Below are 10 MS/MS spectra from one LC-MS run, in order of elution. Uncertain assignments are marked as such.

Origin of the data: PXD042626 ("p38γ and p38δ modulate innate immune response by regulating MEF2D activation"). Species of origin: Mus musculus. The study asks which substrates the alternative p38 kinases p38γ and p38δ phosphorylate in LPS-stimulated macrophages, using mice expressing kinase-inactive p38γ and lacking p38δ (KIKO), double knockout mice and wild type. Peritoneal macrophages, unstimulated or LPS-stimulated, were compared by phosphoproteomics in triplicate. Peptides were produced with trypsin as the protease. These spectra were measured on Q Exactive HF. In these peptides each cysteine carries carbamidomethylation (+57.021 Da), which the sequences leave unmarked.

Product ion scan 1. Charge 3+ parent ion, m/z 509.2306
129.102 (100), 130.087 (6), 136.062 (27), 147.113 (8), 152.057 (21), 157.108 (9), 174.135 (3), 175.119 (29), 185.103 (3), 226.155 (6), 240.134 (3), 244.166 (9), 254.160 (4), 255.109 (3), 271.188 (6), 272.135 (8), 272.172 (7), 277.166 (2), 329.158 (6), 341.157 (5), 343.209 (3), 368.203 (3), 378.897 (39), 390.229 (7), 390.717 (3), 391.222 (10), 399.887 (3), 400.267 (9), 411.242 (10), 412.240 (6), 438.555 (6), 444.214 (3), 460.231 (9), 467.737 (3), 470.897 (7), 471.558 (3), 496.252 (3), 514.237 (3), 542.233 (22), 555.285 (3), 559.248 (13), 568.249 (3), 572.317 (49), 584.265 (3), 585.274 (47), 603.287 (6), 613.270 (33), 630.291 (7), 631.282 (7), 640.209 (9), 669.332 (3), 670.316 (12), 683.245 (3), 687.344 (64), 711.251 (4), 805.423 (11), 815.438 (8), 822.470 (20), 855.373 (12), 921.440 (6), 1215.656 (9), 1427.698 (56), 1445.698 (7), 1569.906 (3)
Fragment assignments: 129.102 is y1-H2O, 687.344 is y6, 572.317 is y5, 613.270 is b7-H3PO4, 542.233 is b6-H3PO4, 670.316 is y6-NH3, 640.209 is b6, 244.166 is y2, 400.267 is y3, 815.438 is y7, 147.113 is y1, 272.135 is b2, 130.087 is y1-NH3, 329.158 is internal-GDR, 226.155 is y2-H2O, 341.157 is b3-H2O, 711.251 is b7, 584.265 is y11++, 555.285 is y5-NH3, 669.332 is y6-H2O, 255.109 is b2-NH3
Match: RDSS(+79.97)GGAKDGDRPK (50%); or RDS(+79.97)SGGAKDGDRPK (45%)

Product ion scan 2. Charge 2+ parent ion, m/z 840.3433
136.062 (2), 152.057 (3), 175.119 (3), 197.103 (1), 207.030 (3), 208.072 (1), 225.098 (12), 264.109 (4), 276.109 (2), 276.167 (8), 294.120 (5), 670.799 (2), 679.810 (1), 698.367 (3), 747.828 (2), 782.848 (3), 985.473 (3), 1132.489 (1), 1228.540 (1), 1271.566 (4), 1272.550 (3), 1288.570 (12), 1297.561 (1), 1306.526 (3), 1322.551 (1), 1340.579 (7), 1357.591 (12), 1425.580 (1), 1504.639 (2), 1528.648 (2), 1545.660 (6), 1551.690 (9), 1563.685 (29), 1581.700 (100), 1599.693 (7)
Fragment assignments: 225.098 is b2, 1357.591 is y12-H3PO4, 1288.570 is y11, 276.167 is y2, 294.120 is b3-H3PO4, 1271.566 is y11-NH3, 698.367 is y5, 985.473 is y8, 175.119 is y1, 1306.526 is b12-H3PO4, 747.828 is y13-H3PO4++, 197.103 is a2
Match: SHS(+79.97)SSEASEHRETR (95%)
Theoretical neutral mass: 1678.6697 Da
Mass error: +1.4 ppm
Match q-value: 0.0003
Order taken from the database: S1-H2, S4-E6, A7-E9, H10-E12

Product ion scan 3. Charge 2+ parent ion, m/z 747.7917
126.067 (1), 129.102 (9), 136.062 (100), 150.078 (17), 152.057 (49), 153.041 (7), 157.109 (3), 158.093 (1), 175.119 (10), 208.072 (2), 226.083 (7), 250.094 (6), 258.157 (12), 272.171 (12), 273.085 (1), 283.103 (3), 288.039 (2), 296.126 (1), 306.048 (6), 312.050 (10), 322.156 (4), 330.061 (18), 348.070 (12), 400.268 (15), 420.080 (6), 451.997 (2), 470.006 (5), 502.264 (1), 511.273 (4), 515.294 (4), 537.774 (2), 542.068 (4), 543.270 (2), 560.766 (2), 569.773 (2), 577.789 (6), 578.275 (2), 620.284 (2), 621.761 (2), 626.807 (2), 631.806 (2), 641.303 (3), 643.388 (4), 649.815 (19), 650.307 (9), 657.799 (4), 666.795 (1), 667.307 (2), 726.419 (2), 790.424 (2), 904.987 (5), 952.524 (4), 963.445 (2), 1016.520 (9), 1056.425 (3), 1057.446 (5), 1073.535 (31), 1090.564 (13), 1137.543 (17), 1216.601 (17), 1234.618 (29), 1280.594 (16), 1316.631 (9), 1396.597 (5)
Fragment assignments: 400.268 is y3, 272.171 is y2, 175.119 is y1, 1016.520 is y8, 952.524 is y8-CH4SO, 515.294 is y4, 643.388 is y5, 157.109 is y1-H2O, 790.424 is y6, 543.270 is y9-H3PO4++, 158.093 is y1-NH3
Match: S(+79.97)GSS(+79.97)PEM(+15.99)KDKPR (45%); or SGS(+79.97)S(+79.97)PEM(+15.99)KDKPR (40%)

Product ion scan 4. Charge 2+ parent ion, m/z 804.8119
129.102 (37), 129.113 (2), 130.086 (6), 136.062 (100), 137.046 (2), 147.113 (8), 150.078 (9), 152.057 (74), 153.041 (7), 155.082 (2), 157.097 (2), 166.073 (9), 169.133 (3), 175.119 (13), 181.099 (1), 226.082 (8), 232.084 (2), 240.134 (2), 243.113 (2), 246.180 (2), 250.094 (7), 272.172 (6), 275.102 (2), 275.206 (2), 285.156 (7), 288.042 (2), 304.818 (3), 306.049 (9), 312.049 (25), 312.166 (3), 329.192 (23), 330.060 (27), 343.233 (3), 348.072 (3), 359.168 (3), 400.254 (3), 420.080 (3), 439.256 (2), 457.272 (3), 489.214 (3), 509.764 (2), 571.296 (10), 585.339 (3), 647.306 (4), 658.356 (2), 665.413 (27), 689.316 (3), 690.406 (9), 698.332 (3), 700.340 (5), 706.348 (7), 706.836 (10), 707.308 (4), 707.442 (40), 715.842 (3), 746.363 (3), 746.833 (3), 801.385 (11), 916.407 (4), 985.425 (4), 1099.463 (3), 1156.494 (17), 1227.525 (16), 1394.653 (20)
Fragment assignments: 129.102 is y1-H2O, 147.113 is y1, 130.086 is y1-NH3, 457.272 is y5, 489.214 is b4, 400.254 is y4, 343.233 is y3, 585.339 is y7, 246.180 is y2, 243.113 is b2-NH3
Match: KMNDS(+79.97)NSS(+79.97)GAGGPVK (35%); or KMNDS(+79.97)NS(+79.97)SGAGGPVK (35%); or KMNDSNS(+79.97)S(+79.97)GAGGPVK (20%)

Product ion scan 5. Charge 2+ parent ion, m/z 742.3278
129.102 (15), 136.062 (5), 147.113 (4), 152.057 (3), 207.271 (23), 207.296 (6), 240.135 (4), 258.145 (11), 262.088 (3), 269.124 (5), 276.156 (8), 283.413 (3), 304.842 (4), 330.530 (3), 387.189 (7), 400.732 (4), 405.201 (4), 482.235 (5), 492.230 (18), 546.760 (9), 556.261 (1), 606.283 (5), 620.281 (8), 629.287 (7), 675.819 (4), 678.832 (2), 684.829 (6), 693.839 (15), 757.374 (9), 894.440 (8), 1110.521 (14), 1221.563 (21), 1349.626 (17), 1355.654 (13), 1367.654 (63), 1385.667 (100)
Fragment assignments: 492.230 is y4, 129.102 is y1-H2O, 1110.521 is b10-H3PO4, 258.145 is y2-H2O, 894.440 is b8-H3PO4, 620.281 is b11-H3PO4++, 276.156 is y2, 387.189 is y3-H2O, 629.287 is y5, 269.124 is b2-NH3, 147.113 is y1, 405.201 is y3
Match: ERTSS(+79.97)LTHSEEK (30%); or ERTS(+79.97)SLTHSEEK (30%); or ERT(+79.97)SSLTHSEEK (15%); or ERTSSLT(+79.97)HSEEK (15%)

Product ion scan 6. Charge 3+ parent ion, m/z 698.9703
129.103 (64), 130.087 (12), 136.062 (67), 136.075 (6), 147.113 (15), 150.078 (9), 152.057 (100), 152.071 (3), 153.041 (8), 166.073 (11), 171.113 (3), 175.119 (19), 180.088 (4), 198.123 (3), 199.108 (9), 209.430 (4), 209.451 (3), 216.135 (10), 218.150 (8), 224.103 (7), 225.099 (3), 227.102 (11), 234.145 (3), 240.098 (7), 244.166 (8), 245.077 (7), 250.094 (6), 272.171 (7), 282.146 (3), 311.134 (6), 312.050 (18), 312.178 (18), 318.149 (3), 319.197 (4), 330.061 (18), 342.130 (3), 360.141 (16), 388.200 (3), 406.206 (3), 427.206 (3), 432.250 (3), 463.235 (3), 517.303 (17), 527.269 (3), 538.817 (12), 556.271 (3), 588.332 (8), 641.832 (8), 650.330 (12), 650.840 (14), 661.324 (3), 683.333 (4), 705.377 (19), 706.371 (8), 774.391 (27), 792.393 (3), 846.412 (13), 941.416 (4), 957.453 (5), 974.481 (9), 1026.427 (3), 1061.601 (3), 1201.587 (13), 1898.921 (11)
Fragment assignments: 129.103 is y1-H2O, 517.303 is y5, 147.113 is y1, 846.412 is y8, 130.087 is y1-NH3, 216.135 is b2, 199.108 is b2-NH3, 974.481 is y9, 588.332 is y6, 218.150 is y2, 957.453 is y9-NH3, 319.197 is y3, 556.271 is y10++, 198.123 is b2-H2O
Match: KSHS(+79.97)S(+79.97)PSLHQEEAPTTAK (45%); or KSHSS(+79.97)PS(+79.97)LHQEEAPTTAK (30%); or KSHS(+79.97)SPS(+79.97)LHQEEAPTTAK (20%)

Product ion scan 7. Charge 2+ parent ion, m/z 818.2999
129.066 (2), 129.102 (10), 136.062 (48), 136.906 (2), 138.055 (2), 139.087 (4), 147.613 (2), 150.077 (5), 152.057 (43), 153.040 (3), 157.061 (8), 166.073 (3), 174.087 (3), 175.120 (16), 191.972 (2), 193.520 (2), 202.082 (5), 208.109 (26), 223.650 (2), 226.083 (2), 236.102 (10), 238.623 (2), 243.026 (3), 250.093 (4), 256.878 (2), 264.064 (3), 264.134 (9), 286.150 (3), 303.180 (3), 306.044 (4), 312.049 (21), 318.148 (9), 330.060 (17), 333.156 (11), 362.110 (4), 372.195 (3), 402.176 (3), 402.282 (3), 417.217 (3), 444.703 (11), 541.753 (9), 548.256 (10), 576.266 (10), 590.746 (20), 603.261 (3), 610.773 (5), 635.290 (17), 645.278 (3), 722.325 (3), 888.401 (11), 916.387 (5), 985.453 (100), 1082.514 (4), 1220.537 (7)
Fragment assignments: 985.453 is y9-H3PO4, 590.746 is y10++, 635.290 is y5, 175.120 is y1, 444.703 is y8-H3PO4++, 888.401 is y8-H3PO4, 548.256 is y4, 541.753 is y10-H3PO4++, 202.082 is b2, 362.110 is internal-S(+79.97)PP, 1082.514 is y10-H3PO4, 174.087 is a2, 417.217 is y3, 722.325 is y6, 286.150 is y2-NH3, 303.180 is y2
Match: NSSS(+79.97)PPS(+79.97)PSSMNQR (70%); or NSS(+79.97)SPPS(+79.97)PSSMNQR (25%)

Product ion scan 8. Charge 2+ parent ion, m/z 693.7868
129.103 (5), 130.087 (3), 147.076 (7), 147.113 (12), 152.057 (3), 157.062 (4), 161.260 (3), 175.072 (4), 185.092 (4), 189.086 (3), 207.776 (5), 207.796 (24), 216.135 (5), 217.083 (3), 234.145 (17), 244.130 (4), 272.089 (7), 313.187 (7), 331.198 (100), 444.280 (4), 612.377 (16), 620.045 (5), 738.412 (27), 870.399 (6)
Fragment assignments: 331.198 is y3, 738.412 is y8-H3PO4, 234.145 is y2, 612.377 is y6, 147.113 is y1, 147.076 is a2, 272.089 is b3-H2O, 313.187 is y3-H2O, 216.135 is y2-H2O, 129.103 is y1-H2O, 444.280 is y4, 175.072 is b2, 185.092 is internal-PS, 157.062 is b2-H2O, 217.083 is internal-DT, 130.087 is y1-NH3, 189.086 is internal-DT-CO
Match: SSDTCGS(+79.97)PALPSK (98%)
Theoretical neutral mass: 1385.5534 Da
Mass error: +4.1 ppm
Order taken from the database: D3-S7, P8-A9

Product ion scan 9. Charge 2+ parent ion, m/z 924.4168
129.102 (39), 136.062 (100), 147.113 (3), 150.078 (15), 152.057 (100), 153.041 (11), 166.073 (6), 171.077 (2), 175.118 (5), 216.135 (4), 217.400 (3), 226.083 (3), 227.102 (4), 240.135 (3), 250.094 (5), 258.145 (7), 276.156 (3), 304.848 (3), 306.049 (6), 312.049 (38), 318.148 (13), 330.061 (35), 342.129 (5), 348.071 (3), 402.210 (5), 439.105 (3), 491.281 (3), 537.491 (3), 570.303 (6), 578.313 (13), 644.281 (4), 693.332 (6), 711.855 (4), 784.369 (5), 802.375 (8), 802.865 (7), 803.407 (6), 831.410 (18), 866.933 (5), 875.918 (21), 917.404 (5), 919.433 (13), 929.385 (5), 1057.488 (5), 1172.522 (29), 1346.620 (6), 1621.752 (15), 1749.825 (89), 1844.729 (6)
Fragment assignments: 129.102 is y1-H2O, 1172.522 is b12-H3PO4, 831.410 is b9-H3PO4, 919.433 is y8, 578.313 is y5, 802.375 is b16-H3PO4++, 258.145 is y2-H2O, 1346.620 is b14-H3PO4, 570.303 is b6-H3PO4, 693.332 is y6, 1057.488 is b11-H3PO4, 402.210 is b4, 929.385 is b9, 276.156 is y2, 147.113 is y1, 491.281 is y4
Match: ASSRVS(+79.97)GGFPEDSSKEK (90%)
Theoretical neutral mass: 1846.8098 Da
Mass error: +5.0 ppm
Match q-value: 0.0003
Order taken from the database: A1-R4, V5-F9, P10-E11, S14-K15

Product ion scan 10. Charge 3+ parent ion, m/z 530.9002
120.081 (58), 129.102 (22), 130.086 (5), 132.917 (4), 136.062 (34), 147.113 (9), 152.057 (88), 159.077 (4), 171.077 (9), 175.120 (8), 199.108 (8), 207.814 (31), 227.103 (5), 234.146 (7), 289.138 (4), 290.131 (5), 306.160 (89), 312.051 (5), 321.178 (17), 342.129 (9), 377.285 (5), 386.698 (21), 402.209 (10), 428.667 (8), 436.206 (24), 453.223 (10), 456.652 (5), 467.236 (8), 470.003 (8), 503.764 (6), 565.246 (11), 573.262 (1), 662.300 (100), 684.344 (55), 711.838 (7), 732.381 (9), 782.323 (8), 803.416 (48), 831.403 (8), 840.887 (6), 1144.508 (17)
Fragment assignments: 662.300 is y6, 120.081 is immonium F, 684.344 is b8-H3PO4, 436.206 is y4, 129.102 is y1-H2O, 321.178 is y3, 565.246 is y5, 402.209 is b4, 147.113 is y1, 342.129 is internal-PED, 831.403 is b9-H3PO4, 782.323 is b8, 234.146 is y2, 130.086 is y1-NH3, 159.077 is b2
Match: ASSRVS(+79.97)GGFPEDSSK (90%); or ASS(+79.97)RVSGGFPEDSSK (10%)
Theoretical neutral mass: 1589.6723 Da
Mass error: +4.1 ppm
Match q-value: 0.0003
Order taken from the database: A1-S2, S3-R4, V5-G8